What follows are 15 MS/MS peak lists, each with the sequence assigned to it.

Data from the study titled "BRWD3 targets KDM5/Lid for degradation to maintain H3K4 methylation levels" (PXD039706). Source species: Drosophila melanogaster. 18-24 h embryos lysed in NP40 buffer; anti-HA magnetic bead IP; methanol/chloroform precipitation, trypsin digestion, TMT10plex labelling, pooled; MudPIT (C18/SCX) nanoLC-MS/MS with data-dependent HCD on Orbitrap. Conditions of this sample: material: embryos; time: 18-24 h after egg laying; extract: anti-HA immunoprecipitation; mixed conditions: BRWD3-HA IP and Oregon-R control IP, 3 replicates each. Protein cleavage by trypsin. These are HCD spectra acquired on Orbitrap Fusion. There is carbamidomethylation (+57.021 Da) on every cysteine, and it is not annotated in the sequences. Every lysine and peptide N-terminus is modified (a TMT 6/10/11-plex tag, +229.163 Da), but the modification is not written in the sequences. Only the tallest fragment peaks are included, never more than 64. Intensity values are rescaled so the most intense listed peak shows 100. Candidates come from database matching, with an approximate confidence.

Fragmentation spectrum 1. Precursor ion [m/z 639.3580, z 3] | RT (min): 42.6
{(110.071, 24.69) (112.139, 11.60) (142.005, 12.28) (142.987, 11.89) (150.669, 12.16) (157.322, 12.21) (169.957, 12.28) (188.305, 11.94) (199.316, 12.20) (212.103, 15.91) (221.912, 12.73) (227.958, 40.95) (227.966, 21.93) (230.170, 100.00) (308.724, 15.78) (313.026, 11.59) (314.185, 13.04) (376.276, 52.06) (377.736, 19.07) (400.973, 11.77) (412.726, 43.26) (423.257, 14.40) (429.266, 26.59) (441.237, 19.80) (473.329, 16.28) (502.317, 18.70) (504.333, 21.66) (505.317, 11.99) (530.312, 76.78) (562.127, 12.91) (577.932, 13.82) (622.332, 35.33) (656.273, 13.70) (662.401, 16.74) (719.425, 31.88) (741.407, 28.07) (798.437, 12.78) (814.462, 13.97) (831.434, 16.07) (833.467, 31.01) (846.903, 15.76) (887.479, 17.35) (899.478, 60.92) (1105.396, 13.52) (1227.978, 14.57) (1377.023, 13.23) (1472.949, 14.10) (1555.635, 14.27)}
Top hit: AQTPNTGLANGGTQK
Estimated confidence: almost certain
Annotation: 230.17 whole tag; 530.31 b3; 899.48 b7; 376.28 y1; 719.43 y5; 833.47 y6; 741.41 b5; 429.27 b2; 504.33 y2; 502.32 a3; 887.48 y7-NH3; 662.40 y4

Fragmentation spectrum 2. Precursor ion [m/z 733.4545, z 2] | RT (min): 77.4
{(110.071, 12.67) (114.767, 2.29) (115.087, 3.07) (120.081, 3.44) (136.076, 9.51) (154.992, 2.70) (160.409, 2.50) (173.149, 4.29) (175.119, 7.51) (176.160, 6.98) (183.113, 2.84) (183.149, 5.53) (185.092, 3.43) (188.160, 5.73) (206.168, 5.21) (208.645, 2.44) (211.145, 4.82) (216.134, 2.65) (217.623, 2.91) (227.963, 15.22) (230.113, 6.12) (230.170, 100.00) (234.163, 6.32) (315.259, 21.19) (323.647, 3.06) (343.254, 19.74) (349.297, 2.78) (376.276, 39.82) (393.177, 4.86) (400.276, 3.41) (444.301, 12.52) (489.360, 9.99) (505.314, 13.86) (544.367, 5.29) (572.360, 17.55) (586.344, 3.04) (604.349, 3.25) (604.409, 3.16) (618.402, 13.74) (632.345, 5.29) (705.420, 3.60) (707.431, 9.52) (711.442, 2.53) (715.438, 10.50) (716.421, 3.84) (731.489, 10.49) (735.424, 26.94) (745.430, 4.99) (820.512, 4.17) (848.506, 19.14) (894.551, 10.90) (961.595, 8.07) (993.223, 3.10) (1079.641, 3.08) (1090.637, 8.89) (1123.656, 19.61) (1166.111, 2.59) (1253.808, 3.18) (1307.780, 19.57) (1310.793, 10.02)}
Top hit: ITQYLLEK
Estimated confidence: almost certain
Annotation: 230.17 whole tag; 376.28 y1; 735.42 b4; 315.26 a1; 343.25 b1; 1123.66 y7; 848.51 b5; 572.36 b3; 505.31 y2; 618.40 y3; 444.30 b2; 894.55 y5; 731.49 y4; 707.43 a4; 136.08 immonium Y; 1090.64 b7; 961.60 b6; 230.11 internal TQ; 544.37 a3; 393.18 internal TQY; 820.51 a5

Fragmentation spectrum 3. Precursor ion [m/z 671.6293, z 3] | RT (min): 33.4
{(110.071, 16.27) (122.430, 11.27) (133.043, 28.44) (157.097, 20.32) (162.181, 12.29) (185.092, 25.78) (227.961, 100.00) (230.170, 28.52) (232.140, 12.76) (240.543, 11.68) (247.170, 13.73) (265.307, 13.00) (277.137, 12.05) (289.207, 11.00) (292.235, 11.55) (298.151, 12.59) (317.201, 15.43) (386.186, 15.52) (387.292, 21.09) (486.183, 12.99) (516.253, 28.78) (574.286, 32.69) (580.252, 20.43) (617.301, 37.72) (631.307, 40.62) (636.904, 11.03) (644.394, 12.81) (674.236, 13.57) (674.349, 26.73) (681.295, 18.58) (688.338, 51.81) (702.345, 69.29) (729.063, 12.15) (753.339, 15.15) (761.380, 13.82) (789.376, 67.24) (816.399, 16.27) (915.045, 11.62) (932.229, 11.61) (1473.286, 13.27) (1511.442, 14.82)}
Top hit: SPCGASPSCQATGSGM[+15.9949]GR
Estimated confidence: highly likely
Annotation: 702.35 b5; 789.38 b6; 688.34 y8-CH4SO; 631.31 b4; 617.30 y7-CH4SO; 574.29 b3; 516.25 y6-CH4SO; 230.17 whole tag; 133.04 immonium C(cam); 674.35 a5; 580.25 y6; 681.30 y7; 816.40 y9-CH4SO; 317.20 b1; 761.38 a6; 232.14 y2; 289.21 a1

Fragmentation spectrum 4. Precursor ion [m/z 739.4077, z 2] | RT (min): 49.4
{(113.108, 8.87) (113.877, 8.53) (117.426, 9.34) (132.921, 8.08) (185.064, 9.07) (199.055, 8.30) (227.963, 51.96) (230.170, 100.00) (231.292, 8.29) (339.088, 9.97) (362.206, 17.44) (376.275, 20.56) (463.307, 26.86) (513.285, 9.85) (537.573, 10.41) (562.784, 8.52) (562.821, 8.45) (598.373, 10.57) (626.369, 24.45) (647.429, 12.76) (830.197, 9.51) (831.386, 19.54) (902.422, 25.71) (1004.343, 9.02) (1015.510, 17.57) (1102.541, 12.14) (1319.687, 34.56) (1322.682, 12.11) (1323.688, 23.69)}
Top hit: CGPASEALSK
Estimated confidence: highly likely
Annotation: 230.17 whole tag; 463.31 y2; 902.42 b7; 376.28 y1; 831.39 b6; 1015.51 b8; 362.21 a1; 647.43 y4; 1102.54 b9

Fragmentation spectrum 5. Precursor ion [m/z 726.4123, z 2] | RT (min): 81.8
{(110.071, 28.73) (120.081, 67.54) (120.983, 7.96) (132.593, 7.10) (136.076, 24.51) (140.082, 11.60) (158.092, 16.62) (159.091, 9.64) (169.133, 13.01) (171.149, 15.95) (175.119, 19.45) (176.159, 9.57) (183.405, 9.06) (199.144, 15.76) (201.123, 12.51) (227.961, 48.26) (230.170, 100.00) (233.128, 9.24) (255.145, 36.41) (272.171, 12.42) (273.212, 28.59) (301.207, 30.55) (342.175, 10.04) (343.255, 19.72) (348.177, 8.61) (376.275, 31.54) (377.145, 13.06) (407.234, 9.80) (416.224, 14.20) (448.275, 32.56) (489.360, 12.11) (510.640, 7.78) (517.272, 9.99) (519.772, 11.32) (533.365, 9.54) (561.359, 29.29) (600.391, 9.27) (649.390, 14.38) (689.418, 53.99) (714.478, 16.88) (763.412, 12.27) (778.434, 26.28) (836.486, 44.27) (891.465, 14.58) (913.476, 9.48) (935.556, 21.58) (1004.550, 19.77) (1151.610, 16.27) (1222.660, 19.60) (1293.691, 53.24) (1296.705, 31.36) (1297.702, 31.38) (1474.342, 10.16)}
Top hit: AFLQFVTGSPR
Estimated confidence: almost certain
Annotation: 230.17 whole tag; 120.08 immonium F; 689.42 b4; 836.49 b5; 255.15 y2-NH3; 448.28 b2; 301.21 b1; 561.36 b3; 273.21 a1; 935.56 b6; 1004.55 y9; 175.12 y1; 158.09 y1-NH3; 1151.61 y10; 891.47 y8; 416.22 y4; 201.12 internal VT; 272.17 y2; 763.41 y7; 342.18 y3-NH3; 517.27 y5; 533.37 a3

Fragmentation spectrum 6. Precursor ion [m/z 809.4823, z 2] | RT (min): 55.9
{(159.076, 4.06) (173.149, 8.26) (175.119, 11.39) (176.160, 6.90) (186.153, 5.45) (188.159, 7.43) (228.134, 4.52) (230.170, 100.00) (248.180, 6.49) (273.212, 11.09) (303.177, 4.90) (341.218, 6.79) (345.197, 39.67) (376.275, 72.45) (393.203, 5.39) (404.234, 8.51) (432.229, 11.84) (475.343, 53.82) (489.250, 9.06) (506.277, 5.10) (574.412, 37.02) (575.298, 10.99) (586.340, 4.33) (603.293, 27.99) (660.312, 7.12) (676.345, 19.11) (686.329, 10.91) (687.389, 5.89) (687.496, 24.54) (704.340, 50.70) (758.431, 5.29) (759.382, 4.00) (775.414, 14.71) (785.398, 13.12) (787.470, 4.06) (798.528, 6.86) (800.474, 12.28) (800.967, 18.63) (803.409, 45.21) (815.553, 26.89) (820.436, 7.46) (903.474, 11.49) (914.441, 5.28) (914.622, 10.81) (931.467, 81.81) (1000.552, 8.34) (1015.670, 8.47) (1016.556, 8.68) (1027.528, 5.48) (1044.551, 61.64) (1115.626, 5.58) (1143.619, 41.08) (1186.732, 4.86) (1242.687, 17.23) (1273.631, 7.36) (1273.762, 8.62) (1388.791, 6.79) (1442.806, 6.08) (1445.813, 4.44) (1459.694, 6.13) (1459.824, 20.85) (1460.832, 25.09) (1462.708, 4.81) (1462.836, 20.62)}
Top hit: DSGNTVQLVVK
Estimated confidence: almost certain
Annotation: 230.17 whole tag; 931.47 b7; 376.28 y1; 1044.55 b8; 475.34 y2; 704.34 b5; 803.41 b6; 1143.62 b9; 345.20 b1; 574.41 y3; 603.29 b4; 815.55 y5; 687.50 y4; 676.35 a5; 800.97 precursor-NH3^2; 1242.69 b10; 775.41 a6; 785.40 b6-H2O; 800.47 precursor-H2O^2; 432.23 b2; 903.47 a7; 575.30 a4; 686.33 b5-H2O; 914.62 y6; 489.25 b3; 1016.56 a8; 1273.76 y10; 404.23 a2; 1015.67 y7; 798.53 y5-NH3; 341.22 internal VQL; 1115.63 a9; 1027.53 b8-NH3; 914.44 b7-NH3; 1186.73 y9; 228.13 internal VQ

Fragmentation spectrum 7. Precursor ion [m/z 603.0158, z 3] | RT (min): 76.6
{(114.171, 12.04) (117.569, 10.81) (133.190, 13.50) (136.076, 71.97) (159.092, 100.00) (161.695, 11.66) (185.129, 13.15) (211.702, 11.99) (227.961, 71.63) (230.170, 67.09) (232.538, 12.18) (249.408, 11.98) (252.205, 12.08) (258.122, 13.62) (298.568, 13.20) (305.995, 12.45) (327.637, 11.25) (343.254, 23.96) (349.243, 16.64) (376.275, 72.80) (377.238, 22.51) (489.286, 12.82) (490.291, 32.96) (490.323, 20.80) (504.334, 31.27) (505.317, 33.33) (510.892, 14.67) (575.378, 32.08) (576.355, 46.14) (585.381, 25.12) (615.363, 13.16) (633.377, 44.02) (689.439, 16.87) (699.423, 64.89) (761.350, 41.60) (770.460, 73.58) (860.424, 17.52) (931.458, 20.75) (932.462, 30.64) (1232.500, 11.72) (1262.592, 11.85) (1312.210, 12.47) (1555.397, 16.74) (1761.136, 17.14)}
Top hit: ILENAYGAIEQK
Estimated confidence: almost certain
Annotation: 770.46 b5; 376.28 y1; 136.08 immonium Y; 230.17 whole tag; 699.42 b4; 633.38 y3; 504.33 y2; 585.38 b3; 343.25 b1; 615.36 y3-H2O

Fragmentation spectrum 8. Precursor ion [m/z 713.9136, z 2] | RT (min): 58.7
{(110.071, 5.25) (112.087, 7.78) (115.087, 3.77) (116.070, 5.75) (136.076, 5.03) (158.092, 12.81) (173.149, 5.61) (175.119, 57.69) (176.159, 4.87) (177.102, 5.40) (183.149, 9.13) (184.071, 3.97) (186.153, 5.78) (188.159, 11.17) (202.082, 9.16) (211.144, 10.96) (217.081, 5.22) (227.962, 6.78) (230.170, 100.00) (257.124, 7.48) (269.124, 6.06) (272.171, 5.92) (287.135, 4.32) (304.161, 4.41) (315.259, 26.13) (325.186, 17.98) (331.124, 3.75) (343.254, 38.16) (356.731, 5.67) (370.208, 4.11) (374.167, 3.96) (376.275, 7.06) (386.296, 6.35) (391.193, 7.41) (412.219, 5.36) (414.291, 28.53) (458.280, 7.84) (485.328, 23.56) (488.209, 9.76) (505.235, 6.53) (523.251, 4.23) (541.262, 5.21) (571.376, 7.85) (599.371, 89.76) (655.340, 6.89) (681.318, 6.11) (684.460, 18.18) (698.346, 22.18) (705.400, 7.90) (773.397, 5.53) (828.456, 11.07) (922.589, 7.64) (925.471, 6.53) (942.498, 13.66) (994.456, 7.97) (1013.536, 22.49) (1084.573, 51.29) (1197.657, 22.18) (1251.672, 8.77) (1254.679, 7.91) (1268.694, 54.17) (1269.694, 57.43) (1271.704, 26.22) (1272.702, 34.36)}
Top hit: LAANLPLNSER
Estimated confidence: almost certain
Annotation: 230.17 whole tag; 599.37 b4; 175.12 y1; 1084.57 y10; 343.25 b1; 414.29 b2; 315.26 a1; 485.33 b3; 1013.54 y9; 698.35 y6-NH3; 325.19 internal NLP; 942.50 y8; 158.09 y1-NH3; 828.46 y7; 211.14 internal LP; 488.21 y4-NH3; 202.08 internal NS; 183.15 internal LP-CO; 705.40 precursor-NH3^2; 571.38 a4; 112.09 immonium R-NH3; 922.59 b7; 257.12 internal AAN; 391.19 y3; 925.47 y8-NH3; 505.24 y4; 386.30 a2; 412.22 internal PLNS; 217.08 internal SE; 541.26 internal PLNSE; 304.16 y2; 287.14 y2-NH3; 370.21 internal AANL; 184.07 internal NS-H2O; 374.17 y3-NH3; 331.12 internal NSE

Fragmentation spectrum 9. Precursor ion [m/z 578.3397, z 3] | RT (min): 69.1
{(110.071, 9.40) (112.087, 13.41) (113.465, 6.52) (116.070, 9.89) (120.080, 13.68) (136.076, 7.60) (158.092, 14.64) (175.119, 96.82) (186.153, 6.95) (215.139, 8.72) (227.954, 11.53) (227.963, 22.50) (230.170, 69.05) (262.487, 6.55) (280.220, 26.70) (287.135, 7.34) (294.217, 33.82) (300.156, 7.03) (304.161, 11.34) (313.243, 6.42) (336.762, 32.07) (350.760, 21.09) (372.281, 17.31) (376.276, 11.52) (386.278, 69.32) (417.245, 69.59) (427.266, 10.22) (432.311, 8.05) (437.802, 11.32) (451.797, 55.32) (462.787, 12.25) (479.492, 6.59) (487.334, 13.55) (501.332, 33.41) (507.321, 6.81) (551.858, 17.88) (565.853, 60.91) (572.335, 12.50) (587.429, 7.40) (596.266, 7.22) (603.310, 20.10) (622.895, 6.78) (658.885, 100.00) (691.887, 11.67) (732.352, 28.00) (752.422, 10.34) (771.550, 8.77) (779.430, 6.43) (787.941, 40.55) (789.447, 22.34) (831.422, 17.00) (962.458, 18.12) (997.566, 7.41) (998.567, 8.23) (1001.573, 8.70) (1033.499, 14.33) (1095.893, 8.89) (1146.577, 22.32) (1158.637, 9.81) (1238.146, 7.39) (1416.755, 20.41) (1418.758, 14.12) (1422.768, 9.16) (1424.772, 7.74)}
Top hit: KLAMVEADLER
Estimated confidence: almost certain
Annotation: 658.89 b8^2; 175.12 y1; 417.25 y3; 386.28 b3^2; 230.17 whole tag; 565.85 b6^2; 451.80 b4^2; 294.22 b1^2; 501.33 b5^2; 732.35 y6; 1146.58 y10; 350.76 b2^2; 603.31 y5; 962.46 y8; 831.42 y7; 158.09 y1-NH3; 1033.50 y9; 112.09 immonium R-NH3; 572.34 precursor-H2O^3; 304.16 y2; 771.55 b3; 587.43 b1; 287.14 y2-NH3; 300.16 internal VEA

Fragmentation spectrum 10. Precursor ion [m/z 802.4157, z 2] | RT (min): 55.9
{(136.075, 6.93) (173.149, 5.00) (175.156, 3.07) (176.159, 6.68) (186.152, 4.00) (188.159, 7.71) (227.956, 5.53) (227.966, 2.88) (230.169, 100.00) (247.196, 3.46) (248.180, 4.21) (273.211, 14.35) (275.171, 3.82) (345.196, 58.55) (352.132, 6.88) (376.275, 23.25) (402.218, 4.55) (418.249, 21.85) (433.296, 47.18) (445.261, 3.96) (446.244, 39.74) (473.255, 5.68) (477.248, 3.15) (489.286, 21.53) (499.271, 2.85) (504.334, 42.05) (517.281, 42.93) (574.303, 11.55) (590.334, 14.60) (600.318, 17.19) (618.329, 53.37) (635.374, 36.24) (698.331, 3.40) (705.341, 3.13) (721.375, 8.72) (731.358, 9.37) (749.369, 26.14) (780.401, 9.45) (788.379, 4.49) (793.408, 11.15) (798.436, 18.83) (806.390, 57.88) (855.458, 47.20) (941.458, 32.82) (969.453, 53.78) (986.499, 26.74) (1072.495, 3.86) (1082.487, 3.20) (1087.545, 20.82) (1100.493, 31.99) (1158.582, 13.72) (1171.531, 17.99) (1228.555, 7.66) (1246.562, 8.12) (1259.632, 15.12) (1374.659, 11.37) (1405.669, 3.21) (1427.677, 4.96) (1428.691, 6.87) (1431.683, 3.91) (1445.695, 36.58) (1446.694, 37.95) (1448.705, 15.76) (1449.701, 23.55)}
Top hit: DTATMGYMAGK
Estimated confidence: almost certain
Annotation: 230.17 whole tag; 345.20 b1; 806.39 b6; 969.45 b7; 618.33 b4; 855.46 y6; 433.30 y2; 517.28 b3; 504.33 y3; 446.24 b2; 635.37 y4; 941.46 a7; 1100.49 b8; 986.50 y7; 749.37 b5; 376.28 y1; 418.25 a2; 489.29 a3; 1087.55 y8; 798.44 y5; 1171.53 b9; 600.32 b4-H2O; 1259.63 y10; 590.33 a4; 1158.58 y9; 793.41 precursor-H2O^2; 731.36 b5-H2O; 721.38 a5; 1228.56 b10; 136.08 immonium Y; 352.13 internal MGY; 788.38 b6-H2O; 1072.50 a8; 1082.49 b8-H2O; 499.27 b3-H2O

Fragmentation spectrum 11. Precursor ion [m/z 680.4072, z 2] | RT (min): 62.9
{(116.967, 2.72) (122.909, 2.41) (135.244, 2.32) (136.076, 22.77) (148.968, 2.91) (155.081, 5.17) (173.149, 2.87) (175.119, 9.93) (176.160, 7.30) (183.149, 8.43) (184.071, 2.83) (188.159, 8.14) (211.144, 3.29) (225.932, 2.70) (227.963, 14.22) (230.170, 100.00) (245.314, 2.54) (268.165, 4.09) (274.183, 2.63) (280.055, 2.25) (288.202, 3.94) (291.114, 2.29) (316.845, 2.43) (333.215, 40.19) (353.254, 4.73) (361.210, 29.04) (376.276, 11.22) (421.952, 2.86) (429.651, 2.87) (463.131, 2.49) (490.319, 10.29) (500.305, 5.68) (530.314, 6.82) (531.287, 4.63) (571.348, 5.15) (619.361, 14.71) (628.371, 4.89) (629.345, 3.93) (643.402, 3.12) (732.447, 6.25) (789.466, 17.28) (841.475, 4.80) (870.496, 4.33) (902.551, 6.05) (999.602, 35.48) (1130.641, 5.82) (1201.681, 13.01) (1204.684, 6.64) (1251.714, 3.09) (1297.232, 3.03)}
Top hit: MPLGLENK
Estimated confidence: almost certain
Annotation: 230.17 whole tag; 333.22 a1; 999.60 y7; 361.21 b1; 789.47 y5; 619.36 y3; 376.28 y1; 490.32 y2; 732.45 y4; 902.55 y6; 500.31 y7^2; 571.35 b3; 628.37 b4; 870.50 b6; 268.17 internal PLG

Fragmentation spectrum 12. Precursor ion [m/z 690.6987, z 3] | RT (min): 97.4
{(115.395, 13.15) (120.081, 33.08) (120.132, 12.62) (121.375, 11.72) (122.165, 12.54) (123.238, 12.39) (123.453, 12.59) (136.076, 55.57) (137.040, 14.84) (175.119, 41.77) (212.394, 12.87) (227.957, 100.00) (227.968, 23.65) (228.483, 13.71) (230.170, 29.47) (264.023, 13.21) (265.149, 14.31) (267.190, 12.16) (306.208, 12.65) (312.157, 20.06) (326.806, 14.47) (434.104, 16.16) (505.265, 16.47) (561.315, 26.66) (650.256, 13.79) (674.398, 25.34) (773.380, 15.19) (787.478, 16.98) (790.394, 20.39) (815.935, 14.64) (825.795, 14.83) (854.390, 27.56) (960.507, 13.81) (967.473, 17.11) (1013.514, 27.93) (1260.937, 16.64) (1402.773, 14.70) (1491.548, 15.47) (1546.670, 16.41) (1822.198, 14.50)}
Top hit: M[+15.9949]QYEGLTTNLLSWIR
Estimated confidence: almost certain
Annotation: 136.08 immonium Y; 175.12 y1; 230.17 whole tag; 854.39 b5; 561.32 y4; 674.40 y5; 790.39 b5-CH4SO; 967.47 b6; 787.48 y6; 505.27 b2; 1402.77 y12

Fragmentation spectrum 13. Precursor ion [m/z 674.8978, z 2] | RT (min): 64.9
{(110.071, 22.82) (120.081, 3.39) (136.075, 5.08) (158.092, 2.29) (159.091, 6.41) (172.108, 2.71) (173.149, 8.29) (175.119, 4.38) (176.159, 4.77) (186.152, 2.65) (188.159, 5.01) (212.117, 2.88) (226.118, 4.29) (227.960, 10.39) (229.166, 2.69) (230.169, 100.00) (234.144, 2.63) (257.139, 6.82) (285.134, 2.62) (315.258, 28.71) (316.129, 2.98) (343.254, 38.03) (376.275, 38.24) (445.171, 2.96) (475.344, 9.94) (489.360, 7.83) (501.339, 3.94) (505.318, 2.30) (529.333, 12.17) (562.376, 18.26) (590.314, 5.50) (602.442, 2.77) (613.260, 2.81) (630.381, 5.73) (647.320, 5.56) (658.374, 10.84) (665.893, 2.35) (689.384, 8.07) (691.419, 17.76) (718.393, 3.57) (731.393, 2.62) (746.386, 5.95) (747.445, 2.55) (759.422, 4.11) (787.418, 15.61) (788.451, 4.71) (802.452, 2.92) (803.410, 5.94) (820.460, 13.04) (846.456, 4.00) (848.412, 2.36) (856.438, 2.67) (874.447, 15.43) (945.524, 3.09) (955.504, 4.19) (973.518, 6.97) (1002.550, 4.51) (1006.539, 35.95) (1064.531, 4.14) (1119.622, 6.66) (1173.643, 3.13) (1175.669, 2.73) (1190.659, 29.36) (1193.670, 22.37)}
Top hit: IWEESVK
Estimated confidence: almost certain
Annotation: 230.17 whole tag; 376.28 y1; 343.25 b1; 1006.54 y6; 315.26 a1; 562.38 y3; 691.42 y4; 787.42 b4; 874.45 b5; 820.46 y5; 529.33 b2; 658.37 b3; 475.34 y2; 973.52 b6; 159.09 immonium W; 630.38 a3; 955.50 b6-H2O; 759.42 a4; 846.46 a5; 501.34 a2; 945.52 a6; 316.13 internal WE; 445.17 internal WEE; 802.45 y5-H2O; 856.44 b5-H2O; 665.89 precursor-H2O^2

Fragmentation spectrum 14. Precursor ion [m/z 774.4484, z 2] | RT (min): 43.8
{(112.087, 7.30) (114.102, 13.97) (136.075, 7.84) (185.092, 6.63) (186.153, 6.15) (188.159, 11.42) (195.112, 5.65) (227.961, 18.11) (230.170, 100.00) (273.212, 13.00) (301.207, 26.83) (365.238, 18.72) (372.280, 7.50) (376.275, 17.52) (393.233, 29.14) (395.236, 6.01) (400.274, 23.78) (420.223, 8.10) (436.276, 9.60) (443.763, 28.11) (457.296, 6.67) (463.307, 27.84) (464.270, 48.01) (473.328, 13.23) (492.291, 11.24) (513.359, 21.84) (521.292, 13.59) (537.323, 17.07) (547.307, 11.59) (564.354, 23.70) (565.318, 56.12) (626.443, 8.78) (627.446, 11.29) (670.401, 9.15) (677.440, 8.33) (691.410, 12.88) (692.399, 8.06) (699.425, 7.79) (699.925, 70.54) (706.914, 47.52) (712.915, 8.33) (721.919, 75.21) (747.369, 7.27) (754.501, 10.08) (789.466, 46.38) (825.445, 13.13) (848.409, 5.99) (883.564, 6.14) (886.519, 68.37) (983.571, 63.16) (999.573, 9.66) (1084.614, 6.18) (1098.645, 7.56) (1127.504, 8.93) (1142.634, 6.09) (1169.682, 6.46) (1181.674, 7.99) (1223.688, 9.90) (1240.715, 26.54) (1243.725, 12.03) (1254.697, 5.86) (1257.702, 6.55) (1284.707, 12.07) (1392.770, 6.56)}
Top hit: YATPPPQTSK
Estimated confidence: almost certain
Annotation: 230.17 whole tag; 886.52 y6; 983.57 y7; 565.32 b3; 464.27 b2; 789.47 y5; 393.23 b1; 443.76 y6^2; 463.31 y2; 564.35 y3; 365.24 a1; 376.28 y1; 537.32 a3; 547.31 b3-H2O; 492.29 y7^2; 436.28 a2; 420.22 internal PPPQ; 136.08 immonium Y; 1084.61 y8; 395.24 y5^2; 195.11 internal PP

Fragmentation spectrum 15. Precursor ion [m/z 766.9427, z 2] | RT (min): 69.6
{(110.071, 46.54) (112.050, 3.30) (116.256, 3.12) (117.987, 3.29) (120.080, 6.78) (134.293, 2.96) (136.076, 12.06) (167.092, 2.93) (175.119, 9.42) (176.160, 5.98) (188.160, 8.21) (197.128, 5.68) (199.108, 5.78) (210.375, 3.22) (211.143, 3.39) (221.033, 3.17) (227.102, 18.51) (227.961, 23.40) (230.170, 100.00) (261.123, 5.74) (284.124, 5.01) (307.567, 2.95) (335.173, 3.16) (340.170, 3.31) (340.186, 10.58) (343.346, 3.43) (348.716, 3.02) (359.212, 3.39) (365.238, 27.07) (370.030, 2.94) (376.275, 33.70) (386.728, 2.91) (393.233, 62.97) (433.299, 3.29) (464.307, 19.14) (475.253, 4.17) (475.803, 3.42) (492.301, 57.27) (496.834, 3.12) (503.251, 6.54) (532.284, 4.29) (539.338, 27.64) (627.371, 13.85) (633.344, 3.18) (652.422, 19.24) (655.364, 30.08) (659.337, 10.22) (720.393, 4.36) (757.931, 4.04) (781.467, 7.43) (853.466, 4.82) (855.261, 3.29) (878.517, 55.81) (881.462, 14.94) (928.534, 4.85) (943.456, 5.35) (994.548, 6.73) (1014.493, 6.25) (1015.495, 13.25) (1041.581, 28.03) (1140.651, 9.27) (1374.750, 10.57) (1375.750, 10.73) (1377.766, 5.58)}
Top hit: YVYPELYK
Estimated confidence: almost certain
Annotation: 230.17 whole tag; 393.23 b1; 492.30 b2; 878.52 y5; 376.28 y1; 655.36 b3; 1041.58 y6; 539.34 y2; 365.24 a1; 652.42 y3; 464.31 a2; 227.10 internal PE; 881.46 b5; 627.37 a3; 136.08 immonium Y; 340.19 internal PEL; 1140.65 y7; 781.47 y4; 994.55 b6; 503.25 internal YPEL; 199.11 internal PE-CO; 261.12 internal YP; 853.47 a5; 757.93 precursor-H2O^2